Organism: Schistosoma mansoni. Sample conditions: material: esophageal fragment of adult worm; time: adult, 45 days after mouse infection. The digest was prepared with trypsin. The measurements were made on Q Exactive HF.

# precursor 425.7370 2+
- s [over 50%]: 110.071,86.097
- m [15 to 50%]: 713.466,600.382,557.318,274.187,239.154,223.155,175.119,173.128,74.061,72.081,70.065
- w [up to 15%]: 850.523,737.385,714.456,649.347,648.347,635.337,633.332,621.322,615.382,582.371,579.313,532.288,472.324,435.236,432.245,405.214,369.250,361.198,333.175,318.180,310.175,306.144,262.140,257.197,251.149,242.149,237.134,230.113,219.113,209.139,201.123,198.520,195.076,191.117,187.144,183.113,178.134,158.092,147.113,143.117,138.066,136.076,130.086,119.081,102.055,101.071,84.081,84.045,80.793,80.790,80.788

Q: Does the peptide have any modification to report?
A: No, nothing to report.

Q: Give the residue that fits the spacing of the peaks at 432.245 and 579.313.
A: Gap of 147.068 observed, consistent with residue mass 147.068 for phenylalanine (F).

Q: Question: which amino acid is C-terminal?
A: Lysine, i.e. K.

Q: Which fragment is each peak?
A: 147.11 [y1 +K], 262.14 [y2 +D], 333.18 [y3 +A], 432.25 [y4 +V], 579.31 [y5 +F], 737.39 [y7 +SA], 201.12 [b2 +LS], 130.09 [y1-NH3], 183.11 [b2-H2O], 173.13 [a2], 306.14 [int(SAF)], 318.18 [int(AFV)], 405.21 [int(SAFV)], 72.08 [immonium V], 84.08 [immonium K-NH3], 86.10 [immonium L/I]

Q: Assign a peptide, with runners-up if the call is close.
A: LSAFVADK
Match confidence: very strong, 99%

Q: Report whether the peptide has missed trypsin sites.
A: No missed sites.

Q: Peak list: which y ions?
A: y1, y2, y3, y4, y5 and y7.